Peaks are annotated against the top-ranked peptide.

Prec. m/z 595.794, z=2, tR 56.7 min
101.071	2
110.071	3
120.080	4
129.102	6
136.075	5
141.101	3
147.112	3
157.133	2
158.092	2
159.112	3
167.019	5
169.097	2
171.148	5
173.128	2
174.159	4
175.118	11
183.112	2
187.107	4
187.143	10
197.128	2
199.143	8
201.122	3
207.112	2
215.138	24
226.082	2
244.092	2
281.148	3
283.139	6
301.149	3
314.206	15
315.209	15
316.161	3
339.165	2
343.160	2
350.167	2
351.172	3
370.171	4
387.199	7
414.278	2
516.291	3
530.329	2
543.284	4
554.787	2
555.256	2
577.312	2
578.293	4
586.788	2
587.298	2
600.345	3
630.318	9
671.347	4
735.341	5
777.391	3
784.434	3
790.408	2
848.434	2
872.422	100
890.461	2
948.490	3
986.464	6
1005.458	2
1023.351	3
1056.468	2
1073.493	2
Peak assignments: 175.118 [y1], 735.341 [y6], 848.434 [y7], 244.092 [b2], 343.160 [b3], 158.092 [y1-NH3], 671.347 [y6-CH4SO], 784.434 [y7-CH4SO], 226.082 [b2-H2O], 101.071 [a1], 586.788 [precursor-H2O++]
Putative peptide: QDVLGEVM[+15.9949]QR (confidence 90%)
Modified residues: oxidation on M8
Bonds covered: 4 of 9
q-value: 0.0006
From protein: Trigger factor (tig, Q9KQS5)
Measured neutral mass: 1189.573 Da

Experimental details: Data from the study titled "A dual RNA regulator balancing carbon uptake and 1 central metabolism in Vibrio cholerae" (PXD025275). Sample origin: Vibrio cholerae O1 biovar El Tor str. N16961. Anti-FLAG co-immunoprecipitation from mid-log LB cultures; SP3 cleanup, reduction, alkylation, trypsin digestion; nanoLC on Acclaim PepMap C18 (50 cm) coupled to Q Exactive Plus; Proteome Discoverer SequestHT search. Sample conditions: material: cell lysate immunoprecipitate; genotype: wild type with empty vector control; treatment: anti-FLAG pull-down; medium: LB; time: mid-log phase. The digest was prepared with trypsin. Precursors were fragmented using HCD; instrument: Q Exactive Plus.